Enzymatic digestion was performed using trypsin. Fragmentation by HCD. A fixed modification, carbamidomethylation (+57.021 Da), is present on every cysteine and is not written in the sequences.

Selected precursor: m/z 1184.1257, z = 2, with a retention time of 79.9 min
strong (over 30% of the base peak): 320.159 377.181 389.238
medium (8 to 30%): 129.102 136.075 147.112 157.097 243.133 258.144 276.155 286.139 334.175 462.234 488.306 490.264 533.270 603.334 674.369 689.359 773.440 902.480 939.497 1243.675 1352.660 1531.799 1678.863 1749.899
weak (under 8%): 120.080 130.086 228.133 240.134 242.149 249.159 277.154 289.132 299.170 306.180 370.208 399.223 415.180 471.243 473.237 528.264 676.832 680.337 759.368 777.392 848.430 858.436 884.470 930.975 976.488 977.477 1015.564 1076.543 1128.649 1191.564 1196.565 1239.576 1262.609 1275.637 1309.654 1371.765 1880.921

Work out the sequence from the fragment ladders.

In neutral form, the 2+ precursor at m/z 1184.1257 has a mass of 2366.237 Da.

y series, read from the C-terminus, beginning at water plus a proton (19.018):
y1 147.112: +128.094 = K
y2 276.155: +129.043 = E
y3 389.238: +113.083 = L/I
y4 488.306: +99.068 = V
y5 603.334: +115.028 = D
y6 674.369: +71.035 = A
y7 773.440: +99.071 = V
y8 902.480: +129.040 = E
y9 1015.564: +113.084 = L/I
y10 1128.649: +113.085 = L/I
y11 1243.675: +115.026 = D
y12 1371.765: +128.090 = K
y13 1531.799: +160.034 = C(+57.02)
y14 1678.863: +147.064 = F
y15 1749.899: +71.036 = A
Spacing between the final y ion and MH+: 617.35 = an unassigned stretch

b series from the N-terminal end, starting value H+ (1.007):
b(n) 157.097: +156.090 = maybe R, or G + V; order not shown
b(n) 320.159: +163.062 = Y
b(n) 377.181: +57.022 = G
b(n) 490.264: +113.083 = L/I
b(n) 689.359: +199.095 = maybe A + Q; order not shown
b(n) 1239.576: +550.217 = an unassigned stretch
b(n) 1352.660: +113.084 = L/I

Between the cleavages of b 490.264 and y 1749.899, by the precursor mass: 128.09 = Q

Partial sequence: <gap 156.090>YGLQAFCKDLLEVADVLEK. Mass does not tell L from I, so L stands for either.

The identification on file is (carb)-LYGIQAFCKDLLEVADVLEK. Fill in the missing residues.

156.090 Da is (carb)-L, whose residues add up to 156.090.
The whole peptide comes to 2366.219 Da, against 2366.237 measured.

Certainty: 0.99
Annotation: 147.112 y1, 276.155 y2, 389.238 y3, 488.306 y4, 603.334 y5, 674.369 y6, 773.440 y7, 902.480 y8, 1015.564 y9, 1128.649 y10, 1243.675 y11, 1371.765 y12, 1531.799 y13, 1678.863 y14, 1749.899 y15, 157.097 b1, 320.159 b2, 377.181 b3, 490.264 b4, 689.359 b6, 1239.576 b10, 1352.660 b11, 676.832 b11²⁺, 130.086 y1-NH3, 258.144 y2-H2O, 884.470 y8-H2O, 930.975 y16-NH3²⁺, 129.102 a1, 242.149 int. IQ, 243.133 int. LE, 286.139 int. VAD, 289.132 int. CK, 299.170 int. GIQ, 334.175 int. YGI, 370.208 int. GIQA, 399.223 int. ADVL, 415.180 int. EVAD, 462.234 int. YGIQ, 471.243 int. DLLE, 120.080 Imm-F, 136.075 Imm-Y